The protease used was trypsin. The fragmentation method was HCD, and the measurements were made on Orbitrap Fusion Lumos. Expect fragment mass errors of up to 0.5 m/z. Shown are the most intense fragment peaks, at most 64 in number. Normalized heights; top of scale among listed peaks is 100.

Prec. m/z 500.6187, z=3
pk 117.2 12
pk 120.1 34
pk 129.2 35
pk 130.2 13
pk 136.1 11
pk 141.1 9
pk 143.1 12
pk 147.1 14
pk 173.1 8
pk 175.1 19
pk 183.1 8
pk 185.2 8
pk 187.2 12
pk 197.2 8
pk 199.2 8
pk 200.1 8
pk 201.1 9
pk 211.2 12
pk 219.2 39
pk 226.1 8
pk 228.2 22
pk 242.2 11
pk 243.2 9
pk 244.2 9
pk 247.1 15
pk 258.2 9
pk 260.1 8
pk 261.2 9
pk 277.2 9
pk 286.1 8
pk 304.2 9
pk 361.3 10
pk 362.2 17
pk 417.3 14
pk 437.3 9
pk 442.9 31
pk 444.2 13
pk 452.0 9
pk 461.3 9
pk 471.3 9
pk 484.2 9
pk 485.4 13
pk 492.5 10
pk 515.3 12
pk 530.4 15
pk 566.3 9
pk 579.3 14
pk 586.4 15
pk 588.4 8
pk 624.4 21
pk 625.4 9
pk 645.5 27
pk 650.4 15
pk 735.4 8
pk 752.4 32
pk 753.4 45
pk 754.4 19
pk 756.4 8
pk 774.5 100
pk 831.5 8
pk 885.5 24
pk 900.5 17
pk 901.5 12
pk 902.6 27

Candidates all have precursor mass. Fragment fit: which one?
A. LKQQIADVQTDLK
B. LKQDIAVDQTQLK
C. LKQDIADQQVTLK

C, which is LKQDIADQQVTLK. Matching b and y ions: 6 for A, 11 for B and 13 for C.

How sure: very strong, 99%
Marked peaks:
- y1, 147.1
- y2, 260.1
- y3, 361.3
- y5, 588.4
- y7, 831.5
- y8, 902.6
- y8^2, 452.0
- b2, 242.2
- b4, 485.4
- y1-H2O, 129.2
- y8-H2O^2, 442.9
- a7, 756.4